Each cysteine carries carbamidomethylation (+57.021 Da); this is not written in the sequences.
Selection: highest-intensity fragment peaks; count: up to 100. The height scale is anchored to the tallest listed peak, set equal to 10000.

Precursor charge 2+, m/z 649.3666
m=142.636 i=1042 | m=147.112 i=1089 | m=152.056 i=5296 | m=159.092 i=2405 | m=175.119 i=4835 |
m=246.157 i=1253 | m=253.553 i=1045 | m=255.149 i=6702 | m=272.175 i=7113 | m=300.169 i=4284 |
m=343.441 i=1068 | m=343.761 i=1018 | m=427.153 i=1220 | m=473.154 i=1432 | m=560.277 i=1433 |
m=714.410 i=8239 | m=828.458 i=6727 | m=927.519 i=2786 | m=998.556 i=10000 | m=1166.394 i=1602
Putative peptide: WLAVNPIVTER (0.99)
Modified residues: none
Calculated monoisotopic mass: 1296.7190 Da
Intensity explained: 66%
Cleavages seen: 5 of 10
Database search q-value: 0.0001
Neutral mass: 1296.719 Da
Stretches of unproven order: W1-L2, P6-E10
What each peak is:
imm W 159.092
y1 175.119
a2 272.175
b2 300.169
y6 714.410
y7 828.458
y8 927.519
y9 998.556

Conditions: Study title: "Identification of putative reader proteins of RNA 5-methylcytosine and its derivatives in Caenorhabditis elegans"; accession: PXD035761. Species of origin: Caenorhabditis elegans. The sample: material: whole worm lysate, RNA bait pulldown; time: gravid adult; medium: NGM plates with E. coli HB101. enzyme=trypsin. MS instrument: Q Exactive. Fragment peaks have been charge-reduced to 1+ wherever their charge could be determined.